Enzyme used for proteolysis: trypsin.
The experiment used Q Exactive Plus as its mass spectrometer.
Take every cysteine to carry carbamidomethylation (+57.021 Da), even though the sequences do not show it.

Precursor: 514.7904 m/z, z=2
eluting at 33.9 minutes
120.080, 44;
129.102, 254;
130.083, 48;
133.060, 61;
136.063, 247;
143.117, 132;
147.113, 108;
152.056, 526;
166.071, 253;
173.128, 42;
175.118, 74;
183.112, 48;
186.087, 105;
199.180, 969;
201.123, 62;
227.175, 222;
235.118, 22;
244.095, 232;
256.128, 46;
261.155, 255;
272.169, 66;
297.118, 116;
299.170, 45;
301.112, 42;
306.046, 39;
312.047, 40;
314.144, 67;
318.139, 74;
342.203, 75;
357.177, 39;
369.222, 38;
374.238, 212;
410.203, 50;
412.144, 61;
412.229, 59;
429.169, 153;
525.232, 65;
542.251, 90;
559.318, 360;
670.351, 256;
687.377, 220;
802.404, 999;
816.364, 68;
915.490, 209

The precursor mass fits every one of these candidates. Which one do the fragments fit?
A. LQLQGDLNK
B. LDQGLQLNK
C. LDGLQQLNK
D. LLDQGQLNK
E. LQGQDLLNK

Pick D, LLDQGQLNK.

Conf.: 0.99
What each peak is:
y1 147.113
y2 261.155
y3 374.238
y5 559.318
y6 687.377
y7 802.404
y8 915.490
b2 227.175
b3 342.203
y1-H2O 129.102
y6-NH3 670.351
a2 199.180
internal QG 186.087
internal GQL 299.170
internal DQG 301.112
internal QGQ 314.144
internal LDQ 357.177
internal DQGQ 429.169